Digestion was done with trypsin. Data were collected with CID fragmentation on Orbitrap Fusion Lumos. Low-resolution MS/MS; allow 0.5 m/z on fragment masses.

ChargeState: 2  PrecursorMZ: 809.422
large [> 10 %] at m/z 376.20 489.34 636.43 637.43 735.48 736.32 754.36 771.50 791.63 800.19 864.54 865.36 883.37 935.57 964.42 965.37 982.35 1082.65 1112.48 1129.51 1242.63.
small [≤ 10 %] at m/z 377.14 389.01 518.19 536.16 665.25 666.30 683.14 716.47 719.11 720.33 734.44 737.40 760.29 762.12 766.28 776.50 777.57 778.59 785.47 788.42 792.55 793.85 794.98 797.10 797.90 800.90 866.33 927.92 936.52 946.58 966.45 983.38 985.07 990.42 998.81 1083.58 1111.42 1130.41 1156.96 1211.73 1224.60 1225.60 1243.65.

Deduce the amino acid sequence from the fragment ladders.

The precursor ion (m/z 809.422, charge 2+) has a neutral mass of 1616.829 Da.

Series: y; read from: C-terminus; start: water plus a proton (19.018):
y1 376.20: +357.18 = K(+229.16)
y2 489.34: +113.14 = L/I
y3 636.43: +147.09 = F
y4 735.48: +99.05 = V
y5 864.54: +129.06 = E
y6 935.57: +71.03 = A
y7 1082.65: +147.08 = F
y8 1211.73: +129.08 = E
Subtracting the last y ion from MH+: 406.11 = unidentified residues

b fragments, read from the N-terminus, starting with one proton (1.007):
b(n) 536.16: +535.15 = unidentified residues
b(n) 683.14: +146.98 = F
b(n) 754.36: +71.22 = A
b(n) 883.37: +129.01 = E
b(n) 982.35: +98.98 = V
b(n) 1129.51: +147.16 = F
b(n) 1242.63: +113.12 = L/I
Step from the last b ion to MH+ less water: 357.20 = K(+229.16)

Partial sequence: (406.11 Da)EFAEVFLK[TMT6plex]. I and L are not distinguished.

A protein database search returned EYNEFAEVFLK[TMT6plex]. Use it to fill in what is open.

EYN weighs 406.149, for the gap of 406.11.
Total: 1616.829 Da calculated, 1616.829 Da from the precursor.

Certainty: 0.99
Interpreted peaks: y1 (376.20), y2 (489.34), y3 (636.43), y4 (735.48), y5 (864.54), y6 (935.57), y7 (1082.65), y8 (1211.73), b4 (536.16), b5 (683.14), b6 (754.36), b7 (883.37), b8 (982.35), b9 (1129.51), b10 (1242.63), b4-H2O (518.19), b5-H2O (665.25), b8-H2O (964.42), b8-NH3 (965.37), b9-H2O (1111.42), b9-NH3 (1112.48), b10-H2O (1224.60), b10-NH3 (1225.60), precursor-H2O²⁺ (800.19), y1 isotope (377.14), y3 isotope (637.43), y6 isotope (936.52), b8-NH3 isotope (966.45), b8 isotope (983.38), y7 isotope (1083.58), b9 isotope (1130.41), b10 isotope (1243.65)